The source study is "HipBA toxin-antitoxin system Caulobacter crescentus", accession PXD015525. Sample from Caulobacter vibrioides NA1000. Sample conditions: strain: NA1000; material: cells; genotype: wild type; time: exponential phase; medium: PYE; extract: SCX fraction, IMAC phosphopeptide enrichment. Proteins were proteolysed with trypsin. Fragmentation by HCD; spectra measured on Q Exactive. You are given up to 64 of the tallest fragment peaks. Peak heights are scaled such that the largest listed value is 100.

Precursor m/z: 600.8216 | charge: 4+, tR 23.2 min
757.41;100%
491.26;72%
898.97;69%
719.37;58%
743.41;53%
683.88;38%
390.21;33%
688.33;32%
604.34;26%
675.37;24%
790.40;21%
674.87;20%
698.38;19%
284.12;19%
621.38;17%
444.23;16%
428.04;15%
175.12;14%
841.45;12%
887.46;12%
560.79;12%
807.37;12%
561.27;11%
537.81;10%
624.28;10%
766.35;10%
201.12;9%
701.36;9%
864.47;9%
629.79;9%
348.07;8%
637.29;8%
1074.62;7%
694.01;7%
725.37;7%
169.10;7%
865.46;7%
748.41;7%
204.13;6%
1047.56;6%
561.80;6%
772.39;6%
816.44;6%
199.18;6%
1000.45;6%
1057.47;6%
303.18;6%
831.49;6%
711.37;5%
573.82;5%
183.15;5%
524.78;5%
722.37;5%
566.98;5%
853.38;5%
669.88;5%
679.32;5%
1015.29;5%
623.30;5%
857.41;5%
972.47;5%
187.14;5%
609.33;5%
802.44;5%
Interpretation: LLAERDQRPSISFPADLTSQR - very strong, 99%
Theoretical neutral mass: 2399.2557 Da
Matched intensity: 63%
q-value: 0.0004
Source protein: Membrane fusion protein (MFP) family protein (rsaE, A0A0H3C6E1)
Taxon: Caulobacter vibrioides
Precursor neutral mass: 2399.257 Da
Stretches of unproven order: A3-D6, Q7-S12
Explained peaks: 175.12 = y1 +R, 303.18 = y2 +Q, 390.21 = y3 +S, 491.26 = y4 +T, 604.34 = y5 +L, 719.37 = y6 +D, 790.40 = y7 +A, 887.46 = y8 +P, 444.23 = y8(2+), 725.37 = y19(3+), 698.38 = b6, 683.88 = b12(2+), 757.41 = b13(2+) +F, 841.45 = b15(2+) +PA, 898.97 = b16(2+) +D, 701.36 = y6-18, 772.39 = y7-18, 674.87 = b12-18(2+), 675.37 = b12-17(2+), 748.41 = b13-18(2+), 199.18 = a2, 169.10 = int(PA), 201.12 = int(SI), 284.12 = int(PAD)